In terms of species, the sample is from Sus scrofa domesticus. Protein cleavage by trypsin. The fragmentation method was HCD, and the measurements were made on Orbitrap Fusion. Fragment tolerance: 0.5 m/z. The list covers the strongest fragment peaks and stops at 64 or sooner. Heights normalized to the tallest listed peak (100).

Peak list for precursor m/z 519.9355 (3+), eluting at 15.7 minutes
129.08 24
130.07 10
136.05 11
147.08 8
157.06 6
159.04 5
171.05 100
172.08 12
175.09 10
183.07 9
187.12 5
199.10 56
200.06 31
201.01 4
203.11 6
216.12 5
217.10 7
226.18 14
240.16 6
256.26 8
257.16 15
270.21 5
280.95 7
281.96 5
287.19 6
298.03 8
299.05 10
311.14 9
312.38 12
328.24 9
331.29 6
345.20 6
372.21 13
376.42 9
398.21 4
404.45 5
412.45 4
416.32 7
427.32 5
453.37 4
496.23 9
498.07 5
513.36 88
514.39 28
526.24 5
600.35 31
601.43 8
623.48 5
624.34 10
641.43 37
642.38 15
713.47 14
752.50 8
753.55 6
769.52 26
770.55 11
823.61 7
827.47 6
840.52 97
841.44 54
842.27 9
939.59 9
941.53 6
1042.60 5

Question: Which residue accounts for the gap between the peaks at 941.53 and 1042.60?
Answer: The residue mass of threonine (T) is 101.05, which matches the gap of 101.07.

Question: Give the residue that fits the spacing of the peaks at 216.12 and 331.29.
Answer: The step is 115.17; aspartate (D) has residue mass 115.03 and matches it.

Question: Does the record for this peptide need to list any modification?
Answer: No, none to report.

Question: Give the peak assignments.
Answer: 147.08 [y1+], 372.21 [y3+], 600.35 [y6+], 713.47 [y7+], 941.53 [y9+], 1042.60 [y10+], 129.08 [b2+], 216.12 [b3+], 331.29 [b4+], 257.16 [y2-H2O+], 526.24 [y5-NH3+], 601.43 [y6+ iso1]

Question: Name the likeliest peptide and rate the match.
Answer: GASDANTDLIGGNPKK
Estimated confidence: 0.99

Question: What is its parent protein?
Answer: Monocarboxylate transporter 1 (SMCT1, B2CZF5), residues 225 to 240; the same sequence is also encoded elsewhere (other genes: 4).